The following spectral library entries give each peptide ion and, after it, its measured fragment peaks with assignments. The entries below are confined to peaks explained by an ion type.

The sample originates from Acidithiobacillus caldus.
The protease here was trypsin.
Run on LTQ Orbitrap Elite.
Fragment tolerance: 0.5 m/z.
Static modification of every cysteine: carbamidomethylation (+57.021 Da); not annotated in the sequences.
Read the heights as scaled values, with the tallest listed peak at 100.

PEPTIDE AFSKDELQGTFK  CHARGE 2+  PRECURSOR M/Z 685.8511
m/z:294.2 | height:8 | assignment:y_2
m/z:452.2 | height:35 | assignment:y_4
m/z:533.3 | height:22 | assignment:y_9(2+)
m/z:549.3 | height:17 | assignment:b_5
m/z:576.8 | height:80 | assignment:y_10(2+)
m/z:580.3 | height:15 | assignment:y_5
m/z:676.9 | height:70 | assignment:prec-H2O(2+)
m/z:822.5 | height:31 | assignment:y_7
m/z:823.5 | height:17 | assignment:y_7+i
m/z:901.4 | height:6 | assignment:b_8-H2O
m/z:919.5 | height:15 | assignment:b_8
m/z:937.5 | height:100 | assignment:y_8
m/z:938.5 | height:52 | assignment:y_8+i
m/z:1065.6 | height:15 | assignment:y_9
m/z:1066.5 | height:7 | assignment:y_9+i
m/z:1077.5 | height:10 | assignment:b_10
m/z:1078.5 | height:7 | assignment:b_10+i
m/z:1152.6 | height:21 | assignment:y_10
m/z:1153.6 | height:19 | assignment:y_10+i
Confidence in the match: 0.99